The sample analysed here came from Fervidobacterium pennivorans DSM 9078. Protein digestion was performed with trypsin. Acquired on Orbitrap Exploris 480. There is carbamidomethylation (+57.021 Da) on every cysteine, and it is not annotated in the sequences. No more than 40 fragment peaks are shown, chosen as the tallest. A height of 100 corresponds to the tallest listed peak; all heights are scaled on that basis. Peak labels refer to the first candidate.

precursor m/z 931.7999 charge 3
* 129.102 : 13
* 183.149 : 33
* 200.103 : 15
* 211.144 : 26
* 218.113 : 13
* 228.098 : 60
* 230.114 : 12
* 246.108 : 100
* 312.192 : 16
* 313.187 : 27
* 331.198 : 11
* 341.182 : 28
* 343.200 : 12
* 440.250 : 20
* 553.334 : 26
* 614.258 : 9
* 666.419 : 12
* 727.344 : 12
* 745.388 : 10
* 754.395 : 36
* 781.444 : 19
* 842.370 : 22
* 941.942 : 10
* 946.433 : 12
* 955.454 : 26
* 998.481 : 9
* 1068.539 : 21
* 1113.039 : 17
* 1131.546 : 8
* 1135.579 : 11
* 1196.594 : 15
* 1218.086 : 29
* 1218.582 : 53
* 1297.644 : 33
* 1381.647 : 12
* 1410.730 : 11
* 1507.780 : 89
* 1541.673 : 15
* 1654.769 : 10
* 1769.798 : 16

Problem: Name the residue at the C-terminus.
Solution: K (lysine).

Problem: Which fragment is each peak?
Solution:
129.102 → y1-H2O
183.149 → int. LP-CO
211.144 → int. LP
218.113 → a3
228.098 → b3-H2O
230.114 → int. TQ
246.108 → b3
312.192 → int. TLP
341.182 → b4-H2O
343.200 → int. LTQ
440.250 → int. PLTQ
553.334 → int. PLTQL
666.419 → int. PLTQLI
941.942 → y15++
946.433 → y7
998.481 → y16++
1113.039 → y18++
1131.546 → y9
1218.086 → y20++
1218.582 → y10
1381.647 → y11
1541.673 → y12
1654.769 → y13
1769.798 → y14

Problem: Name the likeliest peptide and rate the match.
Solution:
#1 SGTLPLTQLIDLCYSGKYTFEQMK - 99%